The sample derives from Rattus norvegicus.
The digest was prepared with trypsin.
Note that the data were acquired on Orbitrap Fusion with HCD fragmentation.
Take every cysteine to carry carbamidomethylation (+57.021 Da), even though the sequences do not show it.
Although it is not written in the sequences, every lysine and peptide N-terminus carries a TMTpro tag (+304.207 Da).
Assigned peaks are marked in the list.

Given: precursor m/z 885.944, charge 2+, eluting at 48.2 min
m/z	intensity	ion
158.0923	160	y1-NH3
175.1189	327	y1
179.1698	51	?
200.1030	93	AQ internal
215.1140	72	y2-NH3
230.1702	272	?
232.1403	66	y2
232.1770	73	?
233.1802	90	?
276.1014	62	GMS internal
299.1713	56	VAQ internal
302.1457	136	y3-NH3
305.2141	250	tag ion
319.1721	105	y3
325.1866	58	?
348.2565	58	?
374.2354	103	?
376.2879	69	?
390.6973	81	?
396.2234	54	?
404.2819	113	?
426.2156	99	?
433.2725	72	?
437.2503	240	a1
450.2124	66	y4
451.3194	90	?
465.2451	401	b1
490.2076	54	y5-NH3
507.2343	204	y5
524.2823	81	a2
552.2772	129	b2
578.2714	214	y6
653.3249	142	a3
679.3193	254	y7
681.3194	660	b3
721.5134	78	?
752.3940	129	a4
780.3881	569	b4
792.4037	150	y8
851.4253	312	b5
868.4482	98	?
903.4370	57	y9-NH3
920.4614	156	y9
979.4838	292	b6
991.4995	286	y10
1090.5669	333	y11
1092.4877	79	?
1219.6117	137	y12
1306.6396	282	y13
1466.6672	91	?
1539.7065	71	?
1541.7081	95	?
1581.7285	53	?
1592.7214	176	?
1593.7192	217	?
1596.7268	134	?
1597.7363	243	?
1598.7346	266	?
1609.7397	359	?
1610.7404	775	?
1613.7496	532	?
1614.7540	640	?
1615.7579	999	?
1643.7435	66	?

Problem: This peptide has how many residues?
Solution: 14 residues.

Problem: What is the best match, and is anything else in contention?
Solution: CSEVAQLTAGMSGR, probability 99%

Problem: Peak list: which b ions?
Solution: b1, b2, b3, b4, b5 and b6.

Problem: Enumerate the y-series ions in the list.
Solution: y1, y2, y3, y4, y5, y6, y7, y8, y9, y10, y11, y12 and y13.

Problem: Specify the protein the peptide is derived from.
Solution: ATPase family AAA domain-containing protein 3A (Atad3a, Q3KRE0), residues 514 to 527.